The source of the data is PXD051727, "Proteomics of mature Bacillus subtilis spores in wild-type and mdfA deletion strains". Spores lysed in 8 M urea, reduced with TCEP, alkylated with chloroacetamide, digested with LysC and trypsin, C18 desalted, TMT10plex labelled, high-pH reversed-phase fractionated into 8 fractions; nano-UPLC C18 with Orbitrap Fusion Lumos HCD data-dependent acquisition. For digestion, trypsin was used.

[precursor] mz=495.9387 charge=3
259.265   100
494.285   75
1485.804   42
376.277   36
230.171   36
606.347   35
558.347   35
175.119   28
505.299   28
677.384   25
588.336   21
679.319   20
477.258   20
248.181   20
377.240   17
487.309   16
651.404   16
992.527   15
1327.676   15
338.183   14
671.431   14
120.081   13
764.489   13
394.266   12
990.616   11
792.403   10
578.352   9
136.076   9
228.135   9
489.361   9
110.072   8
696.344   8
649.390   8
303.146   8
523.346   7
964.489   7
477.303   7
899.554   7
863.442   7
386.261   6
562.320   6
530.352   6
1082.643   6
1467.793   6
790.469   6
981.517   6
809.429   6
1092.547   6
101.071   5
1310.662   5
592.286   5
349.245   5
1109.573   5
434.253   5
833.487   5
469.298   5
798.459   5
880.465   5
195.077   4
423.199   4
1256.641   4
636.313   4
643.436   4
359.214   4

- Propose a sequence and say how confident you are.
  (+229.16)-FQTALSDYRR
Conf.: 99%
Also possible: none

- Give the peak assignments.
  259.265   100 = ?
494.285   75 = y3
1485.804   42 = precursor
376.277   36 = ?
230.171   36 = intact tag
606.347   35 = b3
558.347   35 = ?
175.119   28 = y1
505.299   28 = b2
677.384   25 = b4
588.336   21 = b3-18
679.319   20 = y5-17
477.258   20 = y3-17
248.181   20 = ?
377.240   17 = b1
487.309   16 = ?
651.404   16 = ?
992.527   15 = b7
1327.676   15 = ?
338.183   14 = ?
671.431   14 = ?
120.081   13 = immonium F
764.489   13 = ?
394.266   12 = ?
990.616   11 = ?
792.403   10 = y6-17
578.352   9 = a3
136.076   9 = immonium Y
228.135   9 = ?
489.361   9 = ?
110.072   8 = ?
696.344   8 = y5
649.390   8 = a4
303.146   8 = ?
523.346   7 = ?
964.489   7 = y8-17
477.303   7 = a2
899.554   7 = ?
863.442   7 = y7-17
386.261   6 = ?
562.320   6 = ?
530.352   6 = ?
1082.643   6 = ?
1467.793   6 = ?
790.469   6 = b5
981.517   6 = y8
809.429   6 = y6
1092.547   6 = y9-17
101.071   5 = immonium Q
1310.662   5 = ?
592.286   5 = y4-17
349.245   5 = a1
1109.573   5 = y9
434.253   5 = ?
833.487   5 = ?
469.298   5 = ?
798.459   5 = ?
880.465   5 = y7
195.077   4 = ?
423.199   4 = ?
1256.641   4 = ?
636.313   4 = ?
643.436   4 = ?
359.214   4 = ?